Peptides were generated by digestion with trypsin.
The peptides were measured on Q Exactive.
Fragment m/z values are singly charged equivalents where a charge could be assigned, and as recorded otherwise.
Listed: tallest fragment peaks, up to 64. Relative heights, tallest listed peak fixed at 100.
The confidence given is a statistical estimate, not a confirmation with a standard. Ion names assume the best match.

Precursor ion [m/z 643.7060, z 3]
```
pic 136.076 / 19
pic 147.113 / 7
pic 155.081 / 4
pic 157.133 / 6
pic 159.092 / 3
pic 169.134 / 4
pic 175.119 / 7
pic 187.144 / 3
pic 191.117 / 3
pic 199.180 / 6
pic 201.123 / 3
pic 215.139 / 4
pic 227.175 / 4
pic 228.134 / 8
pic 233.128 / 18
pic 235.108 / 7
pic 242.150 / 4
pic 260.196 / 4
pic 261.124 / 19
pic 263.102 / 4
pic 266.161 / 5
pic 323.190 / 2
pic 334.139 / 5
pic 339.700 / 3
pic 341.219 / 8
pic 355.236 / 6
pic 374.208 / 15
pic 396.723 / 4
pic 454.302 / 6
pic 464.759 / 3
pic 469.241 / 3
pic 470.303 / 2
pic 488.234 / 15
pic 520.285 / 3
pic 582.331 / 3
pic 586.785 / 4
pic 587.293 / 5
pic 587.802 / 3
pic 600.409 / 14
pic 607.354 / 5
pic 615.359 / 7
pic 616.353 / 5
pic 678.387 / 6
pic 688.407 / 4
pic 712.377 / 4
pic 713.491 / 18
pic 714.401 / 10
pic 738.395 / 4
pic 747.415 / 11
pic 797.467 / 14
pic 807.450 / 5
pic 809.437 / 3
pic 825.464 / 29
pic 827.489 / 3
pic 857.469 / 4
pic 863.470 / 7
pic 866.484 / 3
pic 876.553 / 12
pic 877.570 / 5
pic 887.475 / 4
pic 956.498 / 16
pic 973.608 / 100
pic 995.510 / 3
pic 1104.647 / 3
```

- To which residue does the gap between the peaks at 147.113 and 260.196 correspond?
  The gap is 113.083, which matches leucine or isoleucine (L/I), residue mass 113.084.

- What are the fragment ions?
  147.11 [y1], 260.20 [y2], 600.41 [y5], 713.49 [y6], 876.55 [y7], 973.61 [y8], 1104.65 [y9], 266.16 [b2], 607.35 [b5], 825.46 [b7], 956.50 [b8], 470.30 [y4-NH3], 807.45 [b7-H2O], 797.47 [a7], 199.18 [LI-CO internal], 227.18 [LI internal], 228.13 [QV internal], 233.13 [PY-CO internal], 235.11 [DF-CO internal], 242.15 [IQ internal], 261.12 [PY internal], 263.10 [DF internal], 334.14 [DFA internal], 341.22 [IQV internal], 355.24 [IIQ internal], 374.21 [PYI internal], 454.30 [IIQV internal], 136.08 [imm. Y]

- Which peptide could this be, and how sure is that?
  HKLIDFAMPYIIQVLK, 98%

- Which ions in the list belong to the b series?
  b2, b5, b7 and b8.